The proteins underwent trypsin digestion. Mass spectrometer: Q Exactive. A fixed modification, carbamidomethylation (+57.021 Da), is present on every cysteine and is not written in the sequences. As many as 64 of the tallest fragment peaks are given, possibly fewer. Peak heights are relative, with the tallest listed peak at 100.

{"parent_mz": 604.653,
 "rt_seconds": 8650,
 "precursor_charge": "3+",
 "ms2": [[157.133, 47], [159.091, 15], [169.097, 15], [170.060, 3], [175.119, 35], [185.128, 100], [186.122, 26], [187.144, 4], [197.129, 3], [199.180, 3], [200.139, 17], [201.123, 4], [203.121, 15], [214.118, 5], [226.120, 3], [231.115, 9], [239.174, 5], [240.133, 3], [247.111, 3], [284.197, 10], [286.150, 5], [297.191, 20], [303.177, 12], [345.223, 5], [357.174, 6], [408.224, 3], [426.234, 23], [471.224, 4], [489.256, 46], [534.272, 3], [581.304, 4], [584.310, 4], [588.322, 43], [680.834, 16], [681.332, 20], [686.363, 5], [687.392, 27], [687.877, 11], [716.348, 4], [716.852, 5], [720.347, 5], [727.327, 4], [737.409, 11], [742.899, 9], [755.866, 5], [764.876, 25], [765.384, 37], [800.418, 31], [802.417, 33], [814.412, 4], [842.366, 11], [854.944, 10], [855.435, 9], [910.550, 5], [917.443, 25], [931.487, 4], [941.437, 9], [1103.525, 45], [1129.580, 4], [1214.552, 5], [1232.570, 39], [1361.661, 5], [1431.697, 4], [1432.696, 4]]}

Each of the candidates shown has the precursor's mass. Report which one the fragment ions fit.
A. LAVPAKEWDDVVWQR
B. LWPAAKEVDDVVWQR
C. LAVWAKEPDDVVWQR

Select A (LAVPAKEWDDVVWQR). Matched b and y ions by option: 16 for A, 7 for B and 11 for C.

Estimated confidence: 0.99
Matched peaks: 157.133 (a2) | 159.091 (imm W) | 169.097 (int(PA)) | 175.119 (y1) | 185.128 (b2) | 197.129 (int(VP)) | 200.139 (int(AK)) | 284.197 (b3) | 286.150 (y2-17) | 297.191 (int(PAK)) | 303.177 (y2) | 426.234 (int(PAKE)) | 489.256 (y3) | 588.322 (y4) | 680.834 (y10^2) | 681.332 (y10^2+i) | 687.392 (y5) | 716.348 (y11^2) | 716.852 (y11^2+i) | 755.866 (y12-18^2) | 764.876 (y12^2) | 765.384 (y12^2+i) | 802.417 (y6) | 814.412 (y13^2) | 917.443 (y7) | 1103.525 (y8) | 1214.552 (y9-18) | 1232.570 (y9) | 1431.697 (y11) | 1432.696 (y11+i)